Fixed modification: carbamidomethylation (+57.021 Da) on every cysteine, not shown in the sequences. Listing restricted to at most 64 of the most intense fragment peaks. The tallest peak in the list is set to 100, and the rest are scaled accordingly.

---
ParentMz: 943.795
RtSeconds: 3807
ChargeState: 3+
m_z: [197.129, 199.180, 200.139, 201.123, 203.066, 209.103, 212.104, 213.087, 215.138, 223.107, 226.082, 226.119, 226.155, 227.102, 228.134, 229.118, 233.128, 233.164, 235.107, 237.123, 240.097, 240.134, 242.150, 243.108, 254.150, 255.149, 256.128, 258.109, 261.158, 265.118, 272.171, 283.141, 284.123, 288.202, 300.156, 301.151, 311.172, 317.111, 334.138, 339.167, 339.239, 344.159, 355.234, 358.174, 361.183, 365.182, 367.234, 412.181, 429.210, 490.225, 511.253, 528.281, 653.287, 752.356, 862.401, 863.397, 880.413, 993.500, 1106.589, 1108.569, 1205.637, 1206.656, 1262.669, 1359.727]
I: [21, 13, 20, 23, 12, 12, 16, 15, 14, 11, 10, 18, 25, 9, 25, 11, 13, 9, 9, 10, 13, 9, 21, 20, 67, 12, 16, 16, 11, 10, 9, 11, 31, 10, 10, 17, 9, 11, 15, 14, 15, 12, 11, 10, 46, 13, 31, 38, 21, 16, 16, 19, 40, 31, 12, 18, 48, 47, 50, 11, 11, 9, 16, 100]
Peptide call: K[Carbamyl]EQVFSTYSDNQPGVLIQVYEGER (75%); [Carbamyl]-KEQVFSTYSDNQPGVLIQVYEGER (15%)
Positional isomers that this scan does not fully resolve.
Marked peaks (best match): y3 (361.18), y4 (490.23), y5 (653.29), y6 (752.36), y7 (880.41), y8 (993.50), y9 (1106.59), y10 (1205.64), y11 (1262.67), y12 (1359.73), b2 (301.15), b3 (429.21), b4 (528.28), b15^2 (862.40), y3-NH3 (344.16), y7-NH3 (863.40), b2-H2O (283.14), b2-NH3 (284.12), b3-NH3 (412.18), b4-NH3 (511.25), b4-NH3^2 (256.13), internal QV-CO (200.14), internal SD (203.07), internal QP (226.12), internal QV (228.13), internal FS (235.11), internal TY-CO (237.12), internal EQ-H2O (240.10), internal IQ (242.15), internal NQ (243.11), internal PGV (254.15), internal EQ (258.11), internal TY (265.12), internal SDN (317.11), internal LIQ (355.23), internal PGVL (367.23)

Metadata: The proteins were cleaved with trypsin. Tandem mass spectra were obtained by HCD.